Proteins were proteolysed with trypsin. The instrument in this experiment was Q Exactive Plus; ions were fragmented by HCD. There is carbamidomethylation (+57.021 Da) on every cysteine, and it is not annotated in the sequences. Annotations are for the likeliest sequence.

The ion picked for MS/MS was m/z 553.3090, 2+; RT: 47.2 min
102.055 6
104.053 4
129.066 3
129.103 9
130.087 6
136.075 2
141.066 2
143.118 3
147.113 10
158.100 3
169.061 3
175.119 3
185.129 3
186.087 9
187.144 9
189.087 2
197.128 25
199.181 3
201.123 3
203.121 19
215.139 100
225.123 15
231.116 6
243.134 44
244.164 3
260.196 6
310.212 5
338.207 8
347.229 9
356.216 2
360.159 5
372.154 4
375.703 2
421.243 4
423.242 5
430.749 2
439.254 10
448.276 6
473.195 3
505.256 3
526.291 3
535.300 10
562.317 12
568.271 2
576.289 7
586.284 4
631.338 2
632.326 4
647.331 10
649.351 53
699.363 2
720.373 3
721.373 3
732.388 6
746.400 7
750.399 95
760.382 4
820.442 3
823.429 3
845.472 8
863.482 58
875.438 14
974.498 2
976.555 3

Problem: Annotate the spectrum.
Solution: [(147.113, "y1+"), (260.196, "y2+"), (347.229, "y3+"), (448.276, "y4+"), (562.317, "y5+"), (649.351, "y6+"), (750.399, "y7+"), (375.703, "y7++"), (863.482, "y8+"), (243.134, "b2+"), (356.216, "b3+"), (129.103, "y1-H2O+"), (130.087, "y1-NH3+"), (631.338, "y6-H2O+"), (632.326, "y6-NH3+"), (732.388, "y7-H2O+"), (845.472, "y8-H2O+"), (423.242, "y8-H2O++"), (225.123, "b2-H2O+"), (338.207, "b3-H2O+"), (439.254, "b4-H2O+"), (526.291, "b5-H2O+"), (102.055, "a1+"), (215.139, "a2+"), (189.087, "int(TS)"), (201.123, "int(SL)")]

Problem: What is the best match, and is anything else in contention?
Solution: ELLTSNTSLK - 99%

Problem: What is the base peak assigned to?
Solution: At m/z 215.139 the ion is a2+, which denotes the first 2 residues (EL), charge 1+, minus CO.

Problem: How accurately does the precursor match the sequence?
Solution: The m/z calculates to 553.3086, so the error is +0.7 ppm.

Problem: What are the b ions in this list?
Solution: b2 and b3.

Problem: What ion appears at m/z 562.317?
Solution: The peak at m/z 562.317 is y5+: the last 5 residues (NTSLK), charge 1+.